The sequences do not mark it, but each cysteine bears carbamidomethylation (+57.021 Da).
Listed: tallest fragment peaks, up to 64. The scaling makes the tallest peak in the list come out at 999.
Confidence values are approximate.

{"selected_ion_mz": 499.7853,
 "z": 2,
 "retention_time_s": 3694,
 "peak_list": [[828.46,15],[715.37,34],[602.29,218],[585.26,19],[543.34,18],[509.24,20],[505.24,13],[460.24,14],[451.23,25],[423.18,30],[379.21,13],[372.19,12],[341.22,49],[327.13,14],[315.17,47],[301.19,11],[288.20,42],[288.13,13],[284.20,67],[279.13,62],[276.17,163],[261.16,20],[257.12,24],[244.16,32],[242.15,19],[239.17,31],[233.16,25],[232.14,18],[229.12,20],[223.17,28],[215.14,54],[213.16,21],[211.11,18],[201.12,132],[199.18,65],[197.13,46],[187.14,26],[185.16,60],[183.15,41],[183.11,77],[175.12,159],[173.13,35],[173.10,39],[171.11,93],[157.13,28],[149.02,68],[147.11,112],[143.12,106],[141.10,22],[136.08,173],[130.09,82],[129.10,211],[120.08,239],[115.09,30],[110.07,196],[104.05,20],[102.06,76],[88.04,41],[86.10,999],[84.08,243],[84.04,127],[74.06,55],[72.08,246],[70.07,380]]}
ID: GLLLPNDTR
Confidence: 0.99
Other contenders: none
Mods: none | Elemental formula: C43H75N13O14 | Explained intensity: 43% | Bonds covered: 5 of 8 | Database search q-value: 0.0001 | Source protein: SH3_10 domain-containing protein (A0A5K4F489) | Position in protein: 358-366 | Protein's organism: Schistosoma mansoni | Measured neutral mass: 997.556 Da | Residues the ladder does not order: G1-L2, P5-D7
Peak labels:
175.12  y1
276.17  y2
602.29  y5
715.37  y6
828.46  y7
171.11  b2
284.20  b3
585.26  y5-NH3
143.12  a2
327.13  internal-PND
70.07  Imm-P
74.06  Imm-T
86.10  Imm-L/I
88.04  Imm-D

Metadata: Sample organism: Schistosoma mansoni. Sample conditions: material: male head; time: adult, 45 days after mouse infection; sex: male. Proteolytic enzyme: trypsin.